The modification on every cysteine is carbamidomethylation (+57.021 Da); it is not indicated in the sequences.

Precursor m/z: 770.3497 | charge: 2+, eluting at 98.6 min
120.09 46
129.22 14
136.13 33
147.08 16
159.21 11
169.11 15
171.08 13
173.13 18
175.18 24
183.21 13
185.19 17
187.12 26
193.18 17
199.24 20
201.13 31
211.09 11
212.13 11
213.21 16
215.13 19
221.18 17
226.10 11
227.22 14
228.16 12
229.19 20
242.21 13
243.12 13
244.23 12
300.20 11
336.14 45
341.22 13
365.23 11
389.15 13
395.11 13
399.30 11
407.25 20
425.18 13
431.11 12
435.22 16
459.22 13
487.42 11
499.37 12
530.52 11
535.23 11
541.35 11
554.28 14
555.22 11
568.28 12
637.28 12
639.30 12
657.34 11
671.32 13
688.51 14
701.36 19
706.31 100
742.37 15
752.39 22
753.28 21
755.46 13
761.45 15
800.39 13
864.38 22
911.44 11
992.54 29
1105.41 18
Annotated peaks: F immonium at 120.09; b3 at 336.14; Y immonium at 136.13; y7 at 992.54; y6 at 864.38; a4 or y3-H2O at 407.25; y5 at 701.36; y8 at 1105.41; b2 at 221.18; a2 at 193.18; b4 at 435.22; y1 at 147.08; precursor-H2O^2+ at 761.45; y4 at 554.28; y1-H2O at 129.22; y3 at 425.18
Assignment: GYDVLQYFEMM[Oxidation]K
Confidence: 55%
Close rivals: GYDVLQYFEM[Oxidation]MK, probability 40%
Precursor neutral mass: 1538.685 Da

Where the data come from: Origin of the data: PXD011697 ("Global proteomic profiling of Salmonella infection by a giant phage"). The analysed material came from Salmonella phage SPN3US. Recorded for this sample: material: cells; medium: M9CA medium with glucose. The proteins had been digested by trypsin. Mass spectrometer used: Orbitrap Fusion Lumos. The fragment scans are low resolution (about ±0.5 m/z).